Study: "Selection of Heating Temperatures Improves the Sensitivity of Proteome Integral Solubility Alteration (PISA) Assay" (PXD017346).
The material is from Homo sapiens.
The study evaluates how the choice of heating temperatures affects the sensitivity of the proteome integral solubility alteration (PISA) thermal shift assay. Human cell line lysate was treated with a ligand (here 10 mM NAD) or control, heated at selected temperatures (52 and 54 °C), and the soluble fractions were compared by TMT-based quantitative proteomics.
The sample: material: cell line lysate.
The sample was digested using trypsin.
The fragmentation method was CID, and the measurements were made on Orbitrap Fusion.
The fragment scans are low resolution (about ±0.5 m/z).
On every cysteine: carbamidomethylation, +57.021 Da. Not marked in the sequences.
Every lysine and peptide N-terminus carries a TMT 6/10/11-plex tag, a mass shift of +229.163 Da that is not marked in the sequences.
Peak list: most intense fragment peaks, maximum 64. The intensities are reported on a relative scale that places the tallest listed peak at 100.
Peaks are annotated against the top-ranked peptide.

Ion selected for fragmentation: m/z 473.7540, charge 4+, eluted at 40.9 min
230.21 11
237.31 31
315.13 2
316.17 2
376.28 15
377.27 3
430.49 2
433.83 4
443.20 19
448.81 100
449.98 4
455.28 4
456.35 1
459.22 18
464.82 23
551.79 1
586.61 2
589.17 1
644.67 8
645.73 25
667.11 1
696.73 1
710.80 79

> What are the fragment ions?
- 237.31: y(2)^2+
- 376.28: y(1)
- 377.27: y(1) isotope
- 455.28: y(2)-H2O
- 456.35: y(2)-H2O isotope
- 644.67: b(8)^2+
- 645.73: y(8)^2+
- 710.80: b(9)^2+

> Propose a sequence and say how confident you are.
ADWLSHYWMPK
Confidence: very high
Alternatives: -

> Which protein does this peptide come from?
Asparagine synthetase [glutamine-hydrolyzing] (ASNS, P08243), residues 530 to 540.

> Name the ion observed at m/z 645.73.
m/z 645.73 is identified as y(8)^2+, representing the last 8 residues (LSHYWMPK), charge 2+.

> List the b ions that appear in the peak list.
b8 and b9.